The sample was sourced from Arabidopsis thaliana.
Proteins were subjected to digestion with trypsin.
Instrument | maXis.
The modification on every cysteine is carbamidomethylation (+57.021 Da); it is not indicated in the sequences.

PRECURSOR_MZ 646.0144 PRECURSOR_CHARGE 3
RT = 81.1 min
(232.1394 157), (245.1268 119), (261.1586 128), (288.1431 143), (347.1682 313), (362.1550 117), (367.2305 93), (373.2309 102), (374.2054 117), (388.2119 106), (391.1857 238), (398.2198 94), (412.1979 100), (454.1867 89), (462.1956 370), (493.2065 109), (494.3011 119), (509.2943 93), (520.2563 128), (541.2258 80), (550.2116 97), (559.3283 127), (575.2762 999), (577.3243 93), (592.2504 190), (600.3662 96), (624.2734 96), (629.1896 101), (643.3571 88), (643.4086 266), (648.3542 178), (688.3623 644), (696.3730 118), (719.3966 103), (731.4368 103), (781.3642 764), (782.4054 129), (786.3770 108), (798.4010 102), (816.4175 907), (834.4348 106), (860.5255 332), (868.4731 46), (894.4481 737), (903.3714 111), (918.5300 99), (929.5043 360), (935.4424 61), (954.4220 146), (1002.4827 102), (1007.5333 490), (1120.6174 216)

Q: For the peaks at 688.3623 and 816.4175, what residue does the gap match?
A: The spacing comes out at 128.0552. That corresponds to glutamine (Q), residue mass 128.0586.

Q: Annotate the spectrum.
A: 232.1394 y2, 288.1431 y5(2+), 347.1682 y3, 391.1857 b7(2+), 462.1956 y4, 520.2563 b5, 575.2762 y5, 688.3623 y6, 781.3642 b7, 816.4175 y7, 894.4481 b8, 929.5043 y8, 1007.5333 b9, 1120.6174 b10

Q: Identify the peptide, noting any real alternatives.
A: AHPDVFNILLQLLDDGR
Estimated probability: 99%

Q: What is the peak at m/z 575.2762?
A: m/z 575.2762 is identified as y5, representing the last 5 residues (LDDGR), charge 1+.

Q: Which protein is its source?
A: Chaperone protein ClpB4, mitochondrial (CLPB4, Q8VYJ7), residues 767 to 783 (other genes whose proteins hold it: 4).

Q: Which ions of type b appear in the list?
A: b5, b7, b8, b9 and b10.